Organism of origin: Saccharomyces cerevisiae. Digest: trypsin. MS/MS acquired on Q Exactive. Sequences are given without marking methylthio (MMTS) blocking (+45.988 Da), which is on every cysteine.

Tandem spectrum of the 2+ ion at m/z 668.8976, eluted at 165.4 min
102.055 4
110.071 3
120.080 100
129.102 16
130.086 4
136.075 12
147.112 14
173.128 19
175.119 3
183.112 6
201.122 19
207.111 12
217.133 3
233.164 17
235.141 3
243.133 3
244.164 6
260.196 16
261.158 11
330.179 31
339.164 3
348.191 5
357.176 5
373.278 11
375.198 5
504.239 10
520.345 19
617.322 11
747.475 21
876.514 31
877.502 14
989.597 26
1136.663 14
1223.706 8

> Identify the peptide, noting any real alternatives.
LSFLENIFILK
Confidence: 99%

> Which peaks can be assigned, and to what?
102.055: immonium E
120.080: immonium F
129.102: y1-18
130.086: y1-17
147.112: y1
173.128: a2
183.112: b2-18
201.122: b2
233.164: FL-28 internal
243.133: LE internal
260.196: y2
261.158: FL internal
330.179: b3-18
339.164: LEN-18 internal
348.191: b3
357.176: LEN internal
373.278: y3
375.198: NIF internal
504.239: FLEN internal
520.345: y4
747.475: y6
876.514: y7
989.597: y8
1136.663: y9
1223.706: y10

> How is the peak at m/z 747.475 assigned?
Identity of m/z 747.475: y6 - the last 6 residues (NIFILK), charge 1+.